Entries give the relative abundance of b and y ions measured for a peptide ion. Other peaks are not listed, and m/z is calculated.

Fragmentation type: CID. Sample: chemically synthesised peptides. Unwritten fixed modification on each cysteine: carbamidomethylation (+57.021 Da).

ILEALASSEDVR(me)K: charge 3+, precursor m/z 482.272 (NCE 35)
227.175 / 130 "b2"
356.218 / 20 "b3"
417.719 / 20 "y7²⁺"
427.255 / 10 "b4"
453.238 / 40 "y8²⁺"
509.780 / 50 "y9²⁺"
545.299 / 150 "y10²⁺"
609.820 / 1000 "y11²⁺"
666.362 / 270 "y12²⁺"

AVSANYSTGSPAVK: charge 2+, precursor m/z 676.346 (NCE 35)
246.181 / 50 "y2"
258.145 / 40 "b3"
317.218 / 20 "y3"
329.182 / 30 "b4"
414.271 / 720 "y4"
443.225 / 90 "b5"
501.303 / 250 "y5"
512.259 / 40 "y10²⁺"
547.777 / 20 "y11²⁺"
558.325 / 450 "y6"
591.293 / 520 "y12²⁺"
606.288 / 300 "b6"
640.828 / 30 "y13²⁺"
659.372 / 370 "y7"
693.320 / 60 "b7"
746.404 / 1000 "y8"
794.368 / 80 "b8"
851.389 / 90 "b9"
909.468 / 420 "y9"
938.421 / 310 "b10"
1023.511 / 430 "y10"
1035.474 / 30 "b11"
1094.548 / 130 "y11"
1106.511 / 60 "b12"
1181.580 / 320 "y12"
1205.580 / 210 "b13"

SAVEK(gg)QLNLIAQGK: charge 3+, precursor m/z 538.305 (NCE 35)
159.076 / 50 "b2"
204.134 / 50 "y2"
258.145 / 130 "b3"
258.661 / 30 "y5²⁺"
315.203 / 60 "y6²⁺"
332.193 / 50 "y3"
372.224 / 130 "y7²⁺"
379.196 / 30 "b6²⁺"
387.187 / 100 "b4"
403.230 / 660 "y4"
428.766 / 130 "y8²⁺"
435.738 / 150 "b7²⁺"
492.795 / 380 "y9²⁺"
516.314 / 880 "y5"
549.301 / 220 "b9²⁺"
605.843 / 260 "b10²⁺"
613.864 / 310 "y10²⁺"
629.398 / 400 "y6"
641.362 / 90 "b11²⁺"
678.386 / 750 "y11²⁺"
705.391 / 60 "b12²⁺"
727.920 / 1000 "y12²⁺"
733.902 / 80 "b13²⁺"
743.441 / 280 "y7"
757.384 / 100 "b6"
763.438 / 30 "y13²⁺"
856.525 / 40 "y8"
870.468 / 80 "b7"
984.584 / 30 "y9"
1097.595 / 20 "b9"

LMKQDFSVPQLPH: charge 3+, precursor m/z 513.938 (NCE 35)
156.077 / 30 "y1"
253.130 / 40 "y2"
296.166 / 790 "y5²⁺"
345.700 / 40 "y6²⁺"
366.214 / 30 "y3"
373.227 / 10 "b3"
382.194 / 40 "b6²⁺"
389.216 / 10 "y7²⁺"
425.710 / 50 "b7²⁺"
462.751 / 30 "y8²⁺"
475.244 / 620 "b8²⁺"
494.272 / 90 "y4"
501.285 / 40 "b4"
520.264 / 20 "y9²⁺"
523.771 / 10 "b9²⁺"
591.325 / 1000 "y5"
616.312 / 30 "b5"
644.342 / 30 "b11²⁺"
648.341 / 90 "y11²⁺"
690.393 / 40 "y6"
692.868 / 10 "b12²⁺"
713.861 / 30 "y12²⁺"
763.381 / 20 "b6"
777.425 / 30 "y7"
850.413 / 50 "b7"
949.481 / 230 "b8"

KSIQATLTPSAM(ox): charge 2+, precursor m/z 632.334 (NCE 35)
237.090 / 40 "y2"
324.122 / 20 "y3"
421.175 / 960 "y4"
422.250 / 100 "b8²⁺"
457.277 / 30 "b4"
522.223 / 370 "y5"
528.314 / 90 "b5"
549.811 / 20 "b11²⁺"
736.355 / 100 "y7"
742.446 / 400 "b7"
807.392 / 60 "y8"
843.493 / 1000 "b8"
935.450 / 30 "y9"
940.546 / 10 "b9"
1027.578 / 50 "b10"
1098.615 / 220 "b11"

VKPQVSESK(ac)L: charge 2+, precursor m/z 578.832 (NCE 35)
228.171 / 200 "b2"
302.207 / 40 "y2"
325.223 / 10 "b3"
389.239 / 70 "y3"
453.282 / 70 "b4"
513.285 / 190 "b9²⁺"
518.282 / 20 "y4"
529.298 / 10 "y9²⁺"
552.350 / 190 "b5"
605.314 / 170 "y5"
639.382 / 30 "b6"
704.383 / 50 "y6"
768.425 / 100 "b7"
855.457 / 70 "b8"
929.494 / 1000 "y8"
1025.563 / 50 "b9"

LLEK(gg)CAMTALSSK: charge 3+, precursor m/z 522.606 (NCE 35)
227.175 / 330 "b2"
234.145 / 30 "y2"
299.682 / 10 "b4²⁺"
303.676 / 80 "y6²⁺"
321.177 / 90 "y3"
356.218 / 90 "b3"
369.197 / 110 "y7²⁺"
379.697 / 60 "b5²⁺"
404.715 / 20 "y8²⁺"
415.215 / 170 "b6²⁺"
434.261 / 270 "y4"
480.736 / 380 "b7²⁺"
484.731 / 170 "y9²⁺"
505.298 / 340 "y5"
531.260 / 40 "b8²⁺"
566.778 / 120 "b9²⁺"
598.356 / 80 "b4"
606.346 / 910 "y6"
623.320 / 80 "b10²⁺"
666.836 / 30 "b11²⁺"
670.321 / 1000 "y11²⁺"
710.352 / 30 "b12²⁺"
726.863 / 190 "y12²⁺"
737.386 / 240 "y7"
758.387 / 40 "b5"
808.423 / 60 "y8"
829.424 / 110 "b6"
960.464 / 40 "b7"
968.454 / 20 "y9"

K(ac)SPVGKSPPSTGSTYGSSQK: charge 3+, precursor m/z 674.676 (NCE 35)
258.145 / 90 "b2"
355.198 / 10 "b3"
412.237 / 20 "b8²⁺"
449.235 / 10 "y4"
454.266 / 40 "b4"
504.280 / 10 "b10²⁺"
506.257 / 40 "y5"
508.238 / 10 "y10²⁺"
554.803 / 20 "b11²⁺"
583.314 / 40 "b12²⁺"
600.281 / 20 "y12²⁺"
626.830 / 20 "b13²⁺"
639.382 / 30 "b6"
648.807 / 60 "y13²⁺"
669.320 / 30 "y6"
692.323 / 10 "y14²⁺"
726.414 / 30 "b7"
770.368 / 20 "y7"
784.881 / 80 "y16²⁺"
830.912 / 10 "b17²⁺"
834.415 / 20 "y17²⁺"
857.400 / 30 "y8"
874.429 / 140 "b18²⁺"
882.942 / 1000 "y18²⁺"
914.421 / 40 "y9"
926.458 / 30 "y19²⁺"
938.458 / 20 "b19²⁺"
1015.469 / 10 "y10"

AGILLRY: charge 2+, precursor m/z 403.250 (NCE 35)
129.066 / 20 "b2"
182.081 / 210 "y1"
242.150 / 370 "b3"
312.713 / 90 "b6²⁺"
338.182 / 210 "y2"
339.221 / 440 "y5²⁺"
355.234 / 380 "b4"
367.732 / 20 "y6²⁺"
451.266 / 920 "y3"
468.318 / 130 "b5"
564.350 / 1000 "y4"
624.419 / 390 "b6"
677.434 / 100 "y5"
734.456 / 50 "y6"